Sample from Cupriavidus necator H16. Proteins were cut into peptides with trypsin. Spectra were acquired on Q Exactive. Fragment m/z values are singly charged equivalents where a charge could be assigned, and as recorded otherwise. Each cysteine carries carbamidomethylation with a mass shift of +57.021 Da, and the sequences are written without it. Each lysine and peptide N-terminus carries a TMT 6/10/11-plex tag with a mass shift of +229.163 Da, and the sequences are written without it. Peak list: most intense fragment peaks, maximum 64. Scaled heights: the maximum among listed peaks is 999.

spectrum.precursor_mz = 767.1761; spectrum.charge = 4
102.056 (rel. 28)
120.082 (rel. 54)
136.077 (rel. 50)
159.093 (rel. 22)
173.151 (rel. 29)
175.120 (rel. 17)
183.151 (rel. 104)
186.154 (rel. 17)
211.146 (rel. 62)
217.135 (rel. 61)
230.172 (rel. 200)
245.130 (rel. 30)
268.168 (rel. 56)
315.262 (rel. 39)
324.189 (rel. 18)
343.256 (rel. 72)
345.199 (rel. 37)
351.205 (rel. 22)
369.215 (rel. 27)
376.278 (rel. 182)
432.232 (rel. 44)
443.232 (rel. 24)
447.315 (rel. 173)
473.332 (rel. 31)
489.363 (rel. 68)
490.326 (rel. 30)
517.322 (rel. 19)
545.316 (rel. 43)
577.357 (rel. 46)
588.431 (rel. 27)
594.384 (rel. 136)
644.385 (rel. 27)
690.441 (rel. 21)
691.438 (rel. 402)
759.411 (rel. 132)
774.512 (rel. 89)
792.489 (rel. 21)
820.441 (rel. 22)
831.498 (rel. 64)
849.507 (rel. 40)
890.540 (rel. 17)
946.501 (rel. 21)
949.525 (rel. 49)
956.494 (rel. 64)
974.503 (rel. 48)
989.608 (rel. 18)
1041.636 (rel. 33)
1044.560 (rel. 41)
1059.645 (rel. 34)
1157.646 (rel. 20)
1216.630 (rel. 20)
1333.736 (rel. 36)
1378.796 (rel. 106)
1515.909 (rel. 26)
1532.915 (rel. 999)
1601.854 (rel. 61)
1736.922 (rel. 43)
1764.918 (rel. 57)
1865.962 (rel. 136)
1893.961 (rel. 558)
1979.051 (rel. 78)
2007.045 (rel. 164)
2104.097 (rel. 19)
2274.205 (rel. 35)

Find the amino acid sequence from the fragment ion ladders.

Neutral precursor mass: 3064.675 Da, from m/z 767.1761 at charge 4+.

The y series is read from the C-terminus and starts from water plus a proton (19.018):
y1 376.278: +357.260 = K(+229.16)
y2 447.315: +71.037 = A
y3 594.384: +147.069 = F
y4 691.438: +97.054 = P
y5 792.489: +101.051 = T
y6 849.507: +57.018 = G
y8 1059.645: +210.138 = a gap that could be L/I + P
Last y ion to whole peptide (MH+): 2006.04 = an unread stretch

We read the b series from the N-terminus, starting from a proton (1.007):
b1 343.256: +342.249 = L/I with the terminal +229.16
b2 490.326: +147.070 = F
b3 577.357: +87.031 = S
b4 690.441: +113.084 = L/I
b(n) 949.525: +259.084 = a gap that could be C(+57.02) + V, or M + Q
b(n) 1333.736: +384.211 = an unread stretch
b(n) 1601.854: +268.118 = a gap that could be H + M
b(n) 1764.918: +163.064 = Y
b(n) 1893.961: +129.043 = E
b(n) 2007.045: +113.084 = L/I
b(n) 2104.097: +97.052 = P
b(n) 2274.205: +170.108 = a gap that could be A + V, or G + L/I

Given the precursor mass, the b ion at 2104.097 and the y ion at 849.507 break bonds that are 113.09 apart: L/I

From these steps alone: LFSL<gap 259.084><gap 384.211><gap 268.118>YELPLGTPFAK. L is written for L/I.

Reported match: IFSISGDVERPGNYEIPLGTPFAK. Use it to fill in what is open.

SGD weighs 259.080, for the gap of 259.084.
VER weighs 384.212, for the gap of 384.211.
PGN weighs 268.117, for the gap of 268.118.
Peptide mass: 3064.664 Da (calculated).

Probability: 99%
Explained peaks:
y1	376.278
y2	447.315
y3	594.384
y4	691.438
y5	792.489
y6	849.507
y8	1059.645
b1	343.256
b2	490.326
b3	577.357
b4	690.441
b7	949.525
b10	1333.736
b13	1601.854
b14	1764.918
b15	1893.961
b16	2007.045
b17	2104.097
b19	2274.205
y6-H2O	831.498
y8-H2O	1041.636
a1	315.262
a14	1736.922
a15	1865.962
a16	1979.051
IP-CO internal	183.151
IP internal	211.146
PF-CO internal	217.135
PF internal	245.130
PLG internal	268.168
PLGT internal	369.215
imm(E)	102.056
imm(F)	120.082
imm(Y)	136.077
cleaved tag	230.172